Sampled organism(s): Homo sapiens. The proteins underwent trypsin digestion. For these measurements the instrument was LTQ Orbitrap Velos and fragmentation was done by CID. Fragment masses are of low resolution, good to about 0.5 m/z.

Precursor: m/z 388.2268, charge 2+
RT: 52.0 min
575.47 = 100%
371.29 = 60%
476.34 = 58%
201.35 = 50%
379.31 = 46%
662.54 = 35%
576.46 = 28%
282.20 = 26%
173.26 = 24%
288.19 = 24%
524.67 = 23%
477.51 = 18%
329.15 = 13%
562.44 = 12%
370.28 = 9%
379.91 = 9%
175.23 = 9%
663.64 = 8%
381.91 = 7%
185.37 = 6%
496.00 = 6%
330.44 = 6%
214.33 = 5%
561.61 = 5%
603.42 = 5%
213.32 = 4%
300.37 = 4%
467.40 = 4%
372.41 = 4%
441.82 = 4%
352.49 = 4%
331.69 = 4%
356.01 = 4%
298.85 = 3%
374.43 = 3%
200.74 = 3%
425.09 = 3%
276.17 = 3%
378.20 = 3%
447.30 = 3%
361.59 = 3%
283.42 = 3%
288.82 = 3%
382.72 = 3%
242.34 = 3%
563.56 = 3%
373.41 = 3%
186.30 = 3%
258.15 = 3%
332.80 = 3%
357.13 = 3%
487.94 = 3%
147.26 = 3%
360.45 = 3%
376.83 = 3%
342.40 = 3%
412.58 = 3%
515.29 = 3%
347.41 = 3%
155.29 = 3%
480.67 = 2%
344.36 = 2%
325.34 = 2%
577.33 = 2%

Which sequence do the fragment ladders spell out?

Taking the precursor at m/z 388.2268 with its charge of 2+, we get a neutral mass of 774.439 Da.

From the C-terminus, the y series, with water plus one proton (19.018) as its origin:
y ion 329.15: +310.13 = perhaps F + Y, or M(+15.99) + Y (order unknown)
y ion 476.34: +147.19 = F
y ion 575.47: +99.13 = V
y ion 662.54: +87.07 = S
Gap from the last y ion to MH+: 112.91 = L/I

b series from the N-terminal end, starting value H+ (1.007):
b2 201.35: +200.34 = perhaps A + E, or L/I + S, or T + V (order unknown)
b3 300.37: +99.02 = V
b4 447.30: +146.93 = F
b5 603.42: +156.12 = R
Last b ion to MH+ minus water: 154.02 = perhaps G + P (order unknown)

Result: LSVFR<gap 154.02>, incomplete where a mass is shown. I and L are not distinguished.

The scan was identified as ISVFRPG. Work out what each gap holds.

Gap 154.02 -> PG (154.074)
Whole peptide: calculated 774.439 Da, measured 774.439.

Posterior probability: 98%
Fragment assignments: 575.47 [y5]; 476.34 [y4]; 201.35 [b2]; 379.31 [p-H2O²⁺]; 662.54 [y6]; 576.46 [y5 isotope]; 282.20 [b3-H2O]; 173.26 [y2 or a2]; 288.19 [y5²⁺]; 477.51 [y4 isotope]; 329.15 [y3]; 663.64 [y6 isotope]; 603.42 [b5]; 300.37 [b3]; 447.30 [b4]